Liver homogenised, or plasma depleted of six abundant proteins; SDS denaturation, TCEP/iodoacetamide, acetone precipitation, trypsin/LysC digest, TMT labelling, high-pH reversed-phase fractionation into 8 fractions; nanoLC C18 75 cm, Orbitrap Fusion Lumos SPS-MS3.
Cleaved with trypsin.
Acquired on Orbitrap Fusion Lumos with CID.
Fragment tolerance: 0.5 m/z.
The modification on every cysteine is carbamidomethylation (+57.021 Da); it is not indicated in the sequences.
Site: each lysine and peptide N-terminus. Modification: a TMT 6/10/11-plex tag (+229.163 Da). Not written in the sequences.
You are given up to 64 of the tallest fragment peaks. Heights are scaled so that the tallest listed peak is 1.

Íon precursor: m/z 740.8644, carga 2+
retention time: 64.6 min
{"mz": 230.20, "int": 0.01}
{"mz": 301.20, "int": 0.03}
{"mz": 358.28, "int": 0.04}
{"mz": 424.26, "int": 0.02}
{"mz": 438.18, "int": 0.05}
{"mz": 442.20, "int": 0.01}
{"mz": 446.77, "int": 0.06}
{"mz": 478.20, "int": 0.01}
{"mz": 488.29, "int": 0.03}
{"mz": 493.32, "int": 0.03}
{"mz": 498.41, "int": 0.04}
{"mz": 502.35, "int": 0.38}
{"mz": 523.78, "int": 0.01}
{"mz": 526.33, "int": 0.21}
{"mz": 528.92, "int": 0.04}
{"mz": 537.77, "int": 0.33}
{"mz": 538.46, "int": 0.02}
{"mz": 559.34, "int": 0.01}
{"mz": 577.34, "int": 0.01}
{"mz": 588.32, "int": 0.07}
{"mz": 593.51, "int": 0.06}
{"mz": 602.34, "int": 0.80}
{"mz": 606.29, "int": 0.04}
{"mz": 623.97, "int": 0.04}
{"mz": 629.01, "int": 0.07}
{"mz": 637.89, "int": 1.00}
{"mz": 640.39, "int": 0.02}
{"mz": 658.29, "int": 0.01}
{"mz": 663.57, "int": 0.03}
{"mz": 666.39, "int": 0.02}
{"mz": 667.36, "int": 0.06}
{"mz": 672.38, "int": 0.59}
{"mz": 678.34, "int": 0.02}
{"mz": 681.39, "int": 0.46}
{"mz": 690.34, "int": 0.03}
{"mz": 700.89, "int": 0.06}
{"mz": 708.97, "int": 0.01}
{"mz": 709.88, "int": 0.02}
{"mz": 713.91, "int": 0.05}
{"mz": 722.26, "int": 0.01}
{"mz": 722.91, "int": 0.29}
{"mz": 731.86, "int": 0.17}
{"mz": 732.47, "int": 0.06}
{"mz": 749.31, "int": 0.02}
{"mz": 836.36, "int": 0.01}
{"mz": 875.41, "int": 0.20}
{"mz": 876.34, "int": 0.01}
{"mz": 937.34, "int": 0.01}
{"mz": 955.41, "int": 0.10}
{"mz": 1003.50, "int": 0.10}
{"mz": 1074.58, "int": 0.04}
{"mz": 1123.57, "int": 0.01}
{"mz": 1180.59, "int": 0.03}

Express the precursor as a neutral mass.
From (m/z − 1.00728) × 2 we get 1479.714 Da.

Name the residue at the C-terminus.
Threonine, symbol T.

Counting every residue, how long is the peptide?
It contains 13 residues.

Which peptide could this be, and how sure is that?
AGPAPDHQAEAST, 0.99

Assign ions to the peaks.
478.20 y5, 606.29 y6, 955.41 y9, 1180.59 y12, 301.20 b1, 358.28 b2, 526.33 b4, 875.41 b7, 1003.50 b8, 502.35 b8^2+, 1074.58 b9, 537.77 b9^2+, 602.34 b10^2+, 637.89 b11^2+, 681.39 b12^2+, 588.32 y6-H2O, 672.38 b12-H2O^2+, 498.41 a4, 731.86 precursor-H2O^2+, 876.34 b7 iso1